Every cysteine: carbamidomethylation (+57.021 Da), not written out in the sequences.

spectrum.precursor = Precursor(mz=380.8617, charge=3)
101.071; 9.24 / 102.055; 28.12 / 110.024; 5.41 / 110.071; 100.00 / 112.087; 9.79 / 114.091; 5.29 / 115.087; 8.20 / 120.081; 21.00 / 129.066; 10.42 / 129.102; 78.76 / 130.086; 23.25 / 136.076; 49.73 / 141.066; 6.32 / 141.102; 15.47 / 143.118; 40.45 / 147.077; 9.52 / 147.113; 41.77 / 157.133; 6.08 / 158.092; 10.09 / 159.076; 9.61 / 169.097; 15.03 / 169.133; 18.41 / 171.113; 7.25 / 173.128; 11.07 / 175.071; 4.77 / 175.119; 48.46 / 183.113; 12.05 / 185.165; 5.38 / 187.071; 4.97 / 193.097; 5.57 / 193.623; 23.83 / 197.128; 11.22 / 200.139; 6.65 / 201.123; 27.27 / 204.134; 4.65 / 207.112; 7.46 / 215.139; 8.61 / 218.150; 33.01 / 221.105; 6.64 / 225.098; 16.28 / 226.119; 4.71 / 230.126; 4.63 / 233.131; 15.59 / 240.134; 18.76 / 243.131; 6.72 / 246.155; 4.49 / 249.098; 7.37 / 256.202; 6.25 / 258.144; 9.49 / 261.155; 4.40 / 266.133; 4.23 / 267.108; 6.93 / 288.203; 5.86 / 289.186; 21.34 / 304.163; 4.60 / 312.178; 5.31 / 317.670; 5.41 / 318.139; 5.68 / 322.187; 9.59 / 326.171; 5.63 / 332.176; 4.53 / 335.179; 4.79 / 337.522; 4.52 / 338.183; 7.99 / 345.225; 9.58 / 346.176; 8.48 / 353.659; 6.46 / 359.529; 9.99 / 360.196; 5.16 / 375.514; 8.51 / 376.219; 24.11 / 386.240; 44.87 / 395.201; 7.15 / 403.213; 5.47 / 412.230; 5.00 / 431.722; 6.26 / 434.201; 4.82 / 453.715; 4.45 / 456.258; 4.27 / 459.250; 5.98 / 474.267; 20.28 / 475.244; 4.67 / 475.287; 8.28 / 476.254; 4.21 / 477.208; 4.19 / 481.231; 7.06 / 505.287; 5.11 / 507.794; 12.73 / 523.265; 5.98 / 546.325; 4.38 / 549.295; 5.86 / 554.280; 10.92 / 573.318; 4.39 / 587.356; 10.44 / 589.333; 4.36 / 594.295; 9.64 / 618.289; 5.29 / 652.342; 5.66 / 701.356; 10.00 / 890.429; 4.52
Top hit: M(ox)LEVEHPAAK
Assignment confidence: secure
Mods: oxidation on M1
Calculated monoisotopic mass: 1139.5645 Da
Precursor error: -1.1 ppm
Intensity explained: 41%
Bonds covered: 5 of 9
Neutral mass: 1139.563 Da
Order not fixed by the main ion series: M1-V4, E5-H6
Assignments: Imm-E = 102.055, Imm-H = 110.071, y1-H2O = 129.102, y1-NH3 = 130.086, y1 = 147.113, y4++ = 193.623, b2-CH4SO = 197.128, y2-H2O = 200.139, y2-NH3 = 201.123, y2 = 218.150, a2 = 233.131, int(PAA) = 240.134, y3 = 289.186, y6-H2O++ = 317.670, b3-CH4SO = 326.171, precursor-CH4SO+++ = 359.529, y4 = 386.240, y8-H2O++ = 431.722, b5-CH4SO = 554.280, y6 = 652.342

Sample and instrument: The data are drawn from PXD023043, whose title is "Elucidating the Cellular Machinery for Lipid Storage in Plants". Source species: Nicotiana benthamiana. Sample conditions: material: leaf GFP affinity capture eluate; extract: GFP-Trap pull-down, in-gel trypsin digest. The proteins were cleaved with trypsin. The experiment used Q Exactive as its mass spectrometer.